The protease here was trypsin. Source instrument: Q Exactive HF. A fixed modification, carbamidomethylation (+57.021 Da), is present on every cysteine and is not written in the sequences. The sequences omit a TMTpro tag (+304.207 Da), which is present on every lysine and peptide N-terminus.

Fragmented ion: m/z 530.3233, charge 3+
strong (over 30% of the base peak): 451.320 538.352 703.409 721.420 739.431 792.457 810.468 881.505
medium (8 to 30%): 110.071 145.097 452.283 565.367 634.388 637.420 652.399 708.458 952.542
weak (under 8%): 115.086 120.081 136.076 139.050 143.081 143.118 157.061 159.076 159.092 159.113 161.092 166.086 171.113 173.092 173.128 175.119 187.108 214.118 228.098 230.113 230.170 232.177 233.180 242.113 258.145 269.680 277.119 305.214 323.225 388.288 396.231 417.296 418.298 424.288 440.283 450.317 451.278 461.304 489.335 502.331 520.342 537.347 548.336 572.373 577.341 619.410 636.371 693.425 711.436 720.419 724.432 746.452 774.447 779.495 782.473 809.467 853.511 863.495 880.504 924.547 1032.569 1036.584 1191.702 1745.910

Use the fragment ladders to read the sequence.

In neutral form, the 3+ precursor at m/z 530.3233 has a mass of 1587.948 Da.

From the C-terminus, the y series, with water plus one proton (19.018) as its origin:
y1 451.320: +432.302 = K(+304.21)
y2 538.352: +87.032 = S
y3 637.420: +99.068 = V
y4 708.458: +71.038 = A
y5 779.495: +71.037 = A
Subtracting the last y ion from MH+: 809.46 = an unresolved gap

The b-ion series, read from the N-terminus, with a start of 1.007 (one proton):
b1 452.283: +451.276 = F with the terminal +304.21
b2 565.367: +113.084 = L/I
b3 652.399: +87.032 = S
b4 739.431: +87.032 = S
b5 810.468: +71.037 = A
b6 881.505: +71.037 = A
b7 952.542: +71.037 = A
From the end of the b ladder to the whole peptide (MH+, less water): 618.40 = an unresolved gap

The matching peptide is FLSSAAAVSK; 1587.948 Da is its calculated mass. Note that the steps do not separate L from I.

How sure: confident, 99%
Identified fragments: int AA-CO = 115.086, imm. F = 120.081, int AA = 143.081, int AV-CO = 143.118, int SA = 159.076, int VS-CO = 159.113, int AV = 171.113, int VS = 187.108, int AAA = 214.118, int SAA = 230.113, int AVS = 258.145, y2^2+ = 269.680, tag ion = 305.214, a1 = 424.288, y1 = 451.320, b1 = 452.283, y2-H2O = 520.342, y2 = 538.352, b2 = 565.367, y3-H2O = 619.410, b3-H2O = 634.388, y3 = 637.420, b3 = 652.399, y4 = 708.458, a4 = 711.436, b4-H2O = 721.420, b4 = 739.431, y5 = 779.495, a5 = 782.473, b5-H2O = 792.457, b5 = 810.468, a6 = 853.511, b6-H2O = 863.495, b6 = 881.505, a7 = 924.547, b7 = 952.542